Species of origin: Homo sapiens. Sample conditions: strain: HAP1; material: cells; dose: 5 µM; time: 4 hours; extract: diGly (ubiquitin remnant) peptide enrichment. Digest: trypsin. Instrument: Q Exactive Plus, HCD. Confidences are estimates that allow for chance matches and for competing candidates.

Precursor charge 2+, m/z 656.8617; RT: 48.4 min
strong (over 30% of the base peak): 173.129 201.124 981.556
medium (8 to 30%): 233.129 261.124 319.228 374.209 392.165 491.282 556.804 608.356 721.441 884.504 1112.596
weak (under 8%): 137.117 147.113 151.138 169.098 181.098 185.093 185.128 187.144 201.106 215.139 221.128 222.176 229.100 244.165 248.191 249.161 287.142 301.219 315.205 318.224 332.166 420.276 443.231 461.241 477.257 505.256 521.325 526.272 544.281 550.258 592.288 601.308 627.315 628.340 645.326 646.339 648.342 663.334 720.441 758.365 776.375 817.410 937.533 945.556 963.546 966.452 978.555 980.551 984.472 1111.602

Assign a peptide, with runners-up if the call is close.
TVMPYISTTPAK(+4)
Estimated probability: 0.99
Alternatives: n/a

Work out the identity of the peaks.
151.138 = y1 | 169.098 = PA internal | 173.129 = a2 | 201.106 = MP-CO internal | 201.124 = b2 | 222.176 = y2 | 229.100 = MP internal | 233.129 = PY-CO internal | 261.124 = PY internal | 301.219 = y3-H2O | 319.228 = y3 | 332.166 = b3 | 374.209 = PYI internal | 392.165 = MPY internal | 420.276 = y4 | 461.241 = PYIS internal | 491.282 = y9 2+ | 521.325 = y5 | 556.804 = y10 2+ | 608.356 = y6 | 648.342 = precursor-NH3 2+ | 663.334 = PYISTT internal | 721.441 = y7 | 884.504 = y8 | 963.546 = y9-H2O | 981.556 = y9 | 1112.596 = y10